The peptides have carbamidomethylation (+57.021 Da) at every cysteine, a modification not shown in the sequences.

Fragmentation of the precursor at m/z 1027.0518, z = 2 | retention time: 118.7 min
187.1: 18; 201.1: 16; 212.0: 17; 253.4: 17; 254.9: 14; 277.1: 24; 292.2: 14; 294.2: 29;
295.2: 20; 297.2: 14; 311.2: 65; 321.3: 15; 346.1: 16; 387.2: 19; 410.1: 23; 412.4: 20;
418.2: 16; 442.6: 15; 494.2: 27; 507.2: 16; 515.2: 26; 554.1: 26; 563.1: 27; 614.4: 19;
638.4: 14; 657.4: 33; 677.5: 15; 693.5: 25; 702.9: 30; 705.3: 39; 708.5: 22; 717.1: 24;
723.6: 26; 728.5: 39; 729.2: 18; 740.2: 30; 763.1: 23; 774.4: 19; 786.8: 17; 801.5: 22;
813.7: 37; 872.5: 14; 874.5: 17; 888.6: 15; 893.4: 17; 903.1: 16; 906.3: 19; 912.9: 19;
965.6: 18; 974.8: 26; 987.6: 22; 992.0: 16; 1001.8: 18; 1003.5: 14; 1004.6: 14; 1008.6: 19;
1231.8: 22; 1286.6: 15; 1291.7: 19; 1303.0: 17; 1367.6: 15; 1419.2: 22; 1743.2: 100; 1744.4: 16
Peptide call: NPVPEDVETLSAVFLPLGR
Estimated confidence: 90%
Other possibilities: none in contention
Modifications: none
Molecular formula: C93H149N23O29
Calculated monoisotopic mass: 2052.0892 Da
Mass error: -0.1 ppm
Matched intensity: 22%
Cleavages seen: 6 of 18
Organism: Deinococcus radiodurans
Residues whose order the peaks leave open: N1-V3, P4-V7, E8-S11, F14-L15, P16-R19
Annotated peaks:
187.1: 18 ?; 201.1: 16 ?; 212.0: 17 ?; 253.4: 17 ?; 254.9: 14 ?; 277.1: 24 ?; 292.2: 14 ?; 294.2: 29 b3-NH3;
295.2: 20 ?; 297.2: 14 ?; 311.2: 65 b3; 321.3: 15 ?; 346.1: 16 ?; 387.2: 19 ?; 410.1: 23 ?; 412.4: 20 ?;
418.2: 16 ?; 442.6: 15 y4; 494.2: 27 ?; 507.2: 16 ?; 515.2: 26 ?; 554.1: 26 ?; 563.1: 27 ?; 614.4: 19 ?;
638.4: 14 ?; 657.4: 33 ?; 677.5: 15 ?; 693.5: 25 ?; 702.9: 30 y6; 705.3: 39 ?; 708.5: 22 ?; 717.1: 24 ?;
723.6: 26 a7; 728.5: 39 ?; 729.2: 18 ?; 740.2: 30 ?; 763.1: 23 ?; 774.4: 19 ?; 786.8: 17 ?; 801.5: 22 y7;
813.7: 37 ?; 872.5: 14 y8; 874.5: 17 ?; 888.6: 15 ?; 893.4: 17 ?; 903.1: 16 ?; 906.3: 19 ?; 912.9: 19 ?;
965.6: 18 ?; 974.8: 26 ?; 987.6: 22 ?; 992.0: 16 ?; 1001.8: 18 ?; 1003.5: 14 ?; 1004.6: 14 ?; 1008.6: 19 ?;
1231.8: 22 ?; 1286.6: 15 ?; 1291.7: 19 ?; 1303.0: 17 y12; 1367.6: 15 ?; 1419.2: 22 ?; 1743.2: 100 y16; 1744.4: 16 ?

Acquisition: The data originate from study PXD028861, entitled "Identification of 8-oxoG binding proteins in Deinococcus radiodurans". This sample is of Deinococcus radiodurans R1 = ATCC 13939 = DSM 20539 origin. The protease here was trypsin. The data were collected using HCD fragmentation. Expect fragment mass errors of up to 0.5 m/z.